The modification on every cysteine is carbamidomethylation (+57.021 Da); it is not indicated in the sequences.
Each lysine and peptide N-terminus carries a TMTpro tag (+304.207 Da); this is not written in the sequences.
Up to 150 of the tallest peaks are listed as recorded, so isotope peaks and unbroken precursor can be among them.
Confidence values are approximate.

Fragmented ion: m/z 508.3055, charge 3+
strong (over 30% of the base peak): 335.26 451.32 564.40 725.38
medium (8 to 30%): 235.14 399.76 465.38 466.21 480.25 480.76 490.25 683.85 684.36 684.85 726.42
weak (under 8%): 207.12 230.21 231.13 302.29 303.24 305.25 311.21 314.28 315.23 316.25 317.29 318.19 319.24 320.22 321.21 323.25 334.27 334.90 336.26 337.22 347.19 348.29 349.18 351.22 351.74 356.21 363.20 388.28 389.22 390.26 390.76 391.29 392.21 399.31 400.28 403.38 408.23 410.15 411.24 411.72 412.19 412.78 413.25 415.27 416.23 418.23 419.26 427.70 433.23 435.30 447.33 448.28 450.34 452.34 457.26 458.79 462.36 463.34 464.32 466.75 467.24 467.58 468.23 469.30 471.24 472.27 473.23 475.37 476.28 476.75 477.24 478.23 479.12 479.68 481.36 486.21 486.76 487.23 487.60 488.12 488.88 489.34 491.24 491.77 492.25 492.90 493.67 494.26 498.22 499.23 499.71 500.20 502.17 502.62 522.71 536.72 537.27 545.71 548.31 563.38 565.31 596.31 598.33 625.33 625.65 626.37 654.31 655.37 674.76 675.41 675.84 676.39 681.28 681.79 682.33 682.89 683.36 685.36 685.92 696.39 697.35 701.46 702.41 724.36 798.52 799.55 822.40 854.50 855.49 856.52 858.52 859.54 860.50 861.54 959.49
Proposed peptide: YWAPHIK
ID confidence: very strong, 99%
Molecular formula: C62[13C]14H113N13[15N]4O15
Calculated mass: 1521.8953 Da
Precursor mass error: -0.4 ppm
Share of listed intensity explained: 33%
Backbone bonds with an ion: 6 of 6
Organism: Homo sapiens
Observed mass: 1521.895 Da
Order taken from the database: none
Ion assignments:
399.76,y4++
451.32,y1
452.34,y1 isotope
468.23,b1
469.30,b1 isotope
480.25,b5++
564.40,y2
565.31,y2 isotope
654.31,b2
655.37,b2 isotope
684.36,y3-NH3
701.46,y3
702.41,y3 isotope
725.38,b3
726.42,b3 isotope
798.52,y4
799.55,y4 isotope
822.40,b4

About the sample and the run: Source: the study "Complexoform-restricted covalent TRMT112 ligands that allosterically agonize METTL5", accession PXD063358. The analysed material came from Homo sapiens. Recorded for this sample: strain: Ramos; material: cells; extract: streptavidin enrichment of probe-labelled proteins (protein-directed ABPP); method: TMT multiplex, MS3, Orbitrap; multiplexed conditions: DMSO or competitors FWG-1A, FWG-1B, FWG-2A, FWG-2B (50 µM, 3 h) followed by alkyne probes FWG-3A, FWG-3B, FWG-4A, FWG-4B (10 µM, 1 h); fraction: 01. The digest was prepared with trypsin. Fragmentation mode: CID. Fragment m/z values are accurate only to about 0.5.